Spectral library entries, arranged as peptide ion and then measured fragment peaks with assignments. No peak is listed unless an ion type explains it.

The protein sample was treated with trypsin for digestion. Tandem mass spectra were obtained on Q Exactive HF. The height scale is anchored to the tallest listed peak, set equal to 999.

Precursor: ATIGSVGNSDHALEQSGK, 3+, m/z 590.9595
129.10 999 y1-H2O
130.09 391 y1-NH3
143.12 154 int(IG-CO)
145.10 657 a2
147.11 668 y1
155.08 244 b2-H2O
171.11 289 int(IG)
173.09 534 b2
186.12 251 y2-H2O
187.11 128 y2-NH3
187.14 583 int(TI-CO)
197.13 161 int(TI-H2O)
204.13 494 y2
215.14 142 int(TI)
240.13 167 int(IGS-H2O)
258.14 173 int(IGS)
268.16 267 b3-H2O
291.17 591 y3
402.20 197 y4-NH3
419.22 261 y4
435.23 161 y8++
548.27 292 y5
593.28 131 y11++
613.28 138 y12-NH3++
621.79 672 y12++
643.34 295 y6-H2O
661.35 323 y6
671.32 338 y13++
714.84 219 y14++
732.39 405 y7
734.34 181 y15-H2O++
734.84 225 y15-NH3++
743.35 845 y15++
869.44 283 y8
984.47 169 y9
1071.51 216 y10
1242.57 317 y12
Probability: 99%

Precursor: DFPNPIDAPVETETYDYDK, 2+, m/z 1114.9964
169.13 57 int(PV-CO)
183.15 287 int(PI-CO)
184.11 226 int(PN-CO)
197.13 53 int(PV)
211.14 107 int(PI)
212.10 999 int(PN)
235.11 182 a2
262.14 88 y2
263.10 83 b2
279.10 31 int(YD)
309.15 139 int(PNP)
326.17 608 int(PID)
360.15 45 b3
380.14 42 int(TYD)
397.21 234 int(PIDA)
422.24 100 int(PNPI)
425.21 133 y3
427.22 59 int(PVET)
440.21 33 int(NPID)
537.27 142 int(PNPID)
540.23 149 y4
556.26 61 int(PVETE)
571.25 33 b5
593.32 35 int(PIDAPV)
608.30 68 int(PNPIDA)
667.30 32 b6-NH3
680.29 55 y11++
703.29 147 y5
804.34 216 y6
870.40 42 b8
878.39 49 y15++
933.38 88 y7
1034.43 186 y8
1145.46 45 y9-H2O
1163.47 159 y9
1262.53 38 y10
1341.58 78 y11-H2O
1359.59 651 y11
1412.61 35 y12-H2O
1430.63 239 y12
1545.66 280 y13
1658.73 48 y14
1755.80 183 y15
Probability: 99%